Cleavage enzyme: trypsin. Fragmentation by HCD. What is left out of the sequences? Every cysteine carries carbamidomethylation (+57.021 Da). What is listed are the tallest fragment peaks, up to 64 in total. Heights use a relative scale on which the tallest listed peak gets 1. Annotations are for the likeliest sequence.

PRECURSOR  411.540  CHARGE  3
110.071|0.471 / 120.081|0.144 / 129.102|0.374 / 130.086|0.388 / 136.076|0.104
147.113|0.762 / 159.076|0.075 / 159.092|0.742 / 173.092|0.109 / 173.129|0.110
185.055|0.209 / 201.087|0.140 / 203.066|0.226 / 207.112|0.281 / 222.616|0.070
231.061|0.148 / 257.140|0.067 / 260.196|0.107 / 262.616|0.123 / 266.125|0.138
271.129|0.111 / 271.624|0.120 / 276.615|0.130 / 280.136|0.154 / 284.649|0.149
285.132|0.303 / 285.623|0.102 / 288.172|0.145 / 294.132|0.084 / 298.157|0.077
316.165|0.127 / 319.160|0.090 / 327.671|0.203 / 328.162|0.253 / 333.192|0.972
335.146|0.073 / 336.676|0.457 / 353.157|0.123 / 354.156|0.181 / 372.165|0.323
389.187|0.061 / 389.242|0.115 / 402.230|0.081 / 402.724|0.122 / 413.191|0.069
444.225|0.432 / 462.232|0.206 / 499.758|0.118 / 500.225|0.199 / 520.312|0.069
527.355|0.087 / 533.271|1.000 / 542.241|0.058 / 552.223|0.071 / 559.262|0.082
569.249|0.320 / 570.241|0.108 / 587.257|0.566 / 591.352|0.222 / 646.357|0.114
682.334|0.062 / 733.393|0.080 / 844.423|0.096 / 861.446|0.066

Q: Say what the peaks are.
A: 110.071 immonium H; 120.081 immonium F; 129.102 y1-H2O+; 130.086 y1-NH3+; 147.113 y1+; 159.092 immonium W; 173.092 internal AE-CO; 201.087 internal AE; 207.112 a2+; 222.616 y3-H2O++; 266.125 internal HQ; 294.132 b5++; 316.165 y2-NH3+; 333.192 y2+; 335.146 internal HQS-H2O; 353.157 internal HQS; 354.156 b3-H2O+; 372.165 b3+; 413.191 internal FHQ; 444.225 y3-H2O+; 462.232 y3+; 499.758 y8++; 500.225 b4+; 533.271 y4+; 559.262 a5+; 569.249 b5-H2O+; 587.257 b5+; 646.357 y5+; 682.334 b6-H2O+; 733.393 y6+; 844.423 y7-NH3+; 861.446 y7+

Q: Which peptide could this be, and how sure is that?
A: SFHQSLAEWK
Probability correct: 0.99
Alternatives: n/a

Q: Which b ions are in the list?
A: b3, b4 and b5.

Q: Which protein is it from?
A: Sodium/potassium-transporting ATPase subunit beta-3 (Atp1b3, P97370, Mus musculus), residues 8 to 17.